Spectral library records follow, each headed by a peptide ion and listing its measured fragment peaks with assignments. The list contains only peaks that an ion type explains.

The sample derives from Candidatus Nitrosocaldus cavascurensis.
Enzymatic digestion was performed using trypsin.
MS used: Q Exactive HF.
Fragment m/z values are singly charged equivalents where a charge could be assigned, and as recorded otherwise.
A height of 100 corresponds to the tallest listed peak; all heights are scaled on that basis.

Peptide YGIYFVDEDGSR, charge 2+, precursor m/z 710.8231
mz: 120.081, intensity: 9, ion: imm F
mz: 136.076, intensity: 52, ion: imm Y
mz: 171.113, intensity: 5, ion: internal GI
mz: 175.119, intensity: 11, ion: y1+
mz: 193.097, intensity: 5, ion: a2+
mz: 221.092, intensity: 33, ion: b2+
mz: 249.159, intensity: 12, ion: internal IY-CO
mz: 262.151, intensity: 3, ion: y2+
mz: 277.155, intensity: 7, ion: internal IY
mz: 283.144, intensity: 12, ion: internal YF-CO
mz: 306.180, intensity: 6, ion: a3+
mz: 311.139, intensity: 13, ion: internal YF
mz: 319.172, intensity: 41, ion: y3+
mz: 334.176, intensity: 35, ion: b3+
mz: 434.199, intensity: 10, ion: y4+
mz: 563.241, intensity: 25, ion: y5+
mz: 678.269, intensity: 56, ion: y6+
mz: 777.337, intensity: 59, ion: y7+
mz: 924.404, intensity: 99, ion: y8+
mz: 1087.468, intensity: 100, ion: y9+
mz: 1200.542, intensity: 4, ion: y10+
mz: 1257.568, intensity: 10, ion: y11+
Confidence in the match: 99%

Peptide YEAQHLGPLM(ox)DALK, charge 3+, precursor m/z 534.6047
mz: 129.102, intensity: 9, ion: y1-H2O+
mz: 130.086, intensity: 8, ion: y1-NH3+
mz: 136.076, intensity: 100, ion: imm Y
mz: 143.118, intensity: 12, ion: internal LG-CO
mz: 147.113, intensity: 12, ion: y1+
mz: 171.113, intensity: 7, ion: internal LG
mz: 260.196, intensity: 5, ion: y2+
mz: 265.118, intensity: 32, ion: a2+
mz: 293.113, intensity: 12, ion: b2+
mz: 337.161, intensity: 15, ion: internal AQH
mz: 629.268, intensity: 6, ion: b5+
mz: 796.456, intensity: 18, ion: y8-CH4SO+
mz: 803.432, intensity: 8, ion: y7+
mz: 860.453, intensity: 29, ion: y8+
mz: 909.538, intensity: 9, ion: y9-CH4SO+
mz: 973.537, intensity: 11, ion: y9+
mz: 1046.598, intensity: 10, ion: y10-CH4SO+
mz: 1110.596, intensity: 17, ion: y10+
mz: 1245.697, intensity: 6, ion: y12-CH4SO+
mz: 1309.691, intensity: 10, ion: y12+
mz: 1374.737, intensity: 7, ion: y13-CH4SO+
mz: 1420.723, intensity: 10, ion: y13-H2O+
mz: 1438.737, intensity: 10, ion: y13+
Confidence in the match: 99%

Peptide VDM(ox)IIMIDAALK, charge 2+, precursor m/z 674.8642
mz: 129.102, intensity: 15, ion: y1-H2O+
mz: 147.112, intensity: 18, ion: y1+
mz: 199.180, intensity: 9, ion: internal II-CO
mz: 215.103, intensity: 15, ion: b2+
mz: 227.174, intensity: 8, ion: internal II
mz: 258.108, intensity: 9, ion: internal DAA
mz: 260.196, intensity: 10, ion: y2+
mz: 263.069, intensity: 34, ion: internal DM(ox)
mz: 362.137, intensity: 84, ion: b3+
mz: 371.192, intensity: 9, ion: internal IDAA
mz: 376.152, intensity: 12, ion: internal DM(ox)I
mz: 402.271, intensity: 21, ion: y4+
mz: 447.226, intensity: 15, ion: a4+
mz: 475.222, intensity: 13, ion: b4+
mz: 517.297, intensity: 11, ion: y5+
mz: 630.381, intensity: 29, ion: y6+
mz: 642.864, intensity: 14, ion: prec-CH4SO++
mz: 761.423, intensity: 82, ion: y7+
mz: 874.505, intensity: 100, ion: y8+
mz: 987.589, intensity: 42, ion: y9+
Confidence in the match: 99%

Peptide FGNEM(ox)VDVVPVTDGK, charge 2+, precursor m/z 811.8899
mz: 120.081, intensity: 10, ion: imm F
mz: 147.113, intensity: 2, ion: y1+
mz: 197.128, intensity: 2, ion: internal VP
mz: 204.134, intensity: 11, ion: y2+
mz: 205.097, intensity: 3, ion: b2+
mz: 244.092, intensity: 3, ion: internal NE
mz: 259.074, intensity: 2, ion: internal EM(ox)-H2O
mz: 277.085, intensity: 2, ion: internal EM(ox)
mz: 301.112, intensity: 3, ion: internal GNE
mz: 319.140, intensity: 7, ion: b3+
mz: 319.161, intensity: 7, ion: y3+
mz: 391.128, intensity: 3, ion: internal NEM(ox)
mz: 413.203, intensity: 9, ion: internal PVTD
mz: 420.210, intensity: 19, ion: y4+
mz: 448.182, intensity: 6, ion: b4+
mz: 461.205, intensity: 3, ion: internal M(ox)VDV
mz: 578.191, intensity: 4, ion: b5-NH3+
mz: 595.214, intensity: 5, ion: b5+
mz: 598.319, intensity: 8, ion: y6-H2O+
mz: 616.329, intensity: 100, ion: y6+
mz: 630.287, intensity: 3, ion: b6-CH4SO+
mz: 677.259, intensity: 3, ion: b6-NH3+
mz: 694.286, intensity: 4, ion: b6+
mz: 715.397, intensity: 19, ion: y7+
mz: 809.313, intensity: 4, ion: b7+
mz: 814.466, intensity: 8, ion: y8+
mz: 891.355, intensity: 4, ion: b8-NH3+
mz: 908.380, intensity: 5, ion: b8+
mz: 929.493, intensity: 26, ion: y9+
mz: 943.449, intensity: 2, ion: b9-CH4SO+
mz: 1007.452, intensity: 3, ion: b9+
mz: 1028.562, intensity: 17, ion: y10+
mz: 1111.596, intensity: 4, ion: y11-CH4SO+
mz: 1175.596, intensity: 5, ion: y11+
Confidence in the match: 99%

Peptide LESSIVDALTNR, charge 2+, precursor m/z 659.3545
mz: 102.055, intensity: 17, ion: imm E
mz: 175.118, intensity: 24, ion: y1+
mz: 215.139, intensity: 100, ion: a2+
mz: 243.134, intensity: 70, ion: b2+
mz: 390.210, intensity: 14, ion: y3+
mz: 399.187, intensity: 27, ion: b4-H2O+
mz: 417.192, intensity: 15, ion: b4+
mz: 529.295, intensity: 25, ion: y10-H2O++
mz: 574.330, intensity: 34, ion: y5+
mz: 650.847, intensity: 16, ion: prec-NH3++
mz: 689.352, intensity: 59, ion: y6+
mz: 788.429, intensity: 62, ion: y7+
mz: 901.512, intensity: 19, ion: y8+
mz: 988.535, intensity: 27, ion: y9+
mz: 1075.568, intensity: 98, ion: y10+
Confidence in the match: 99%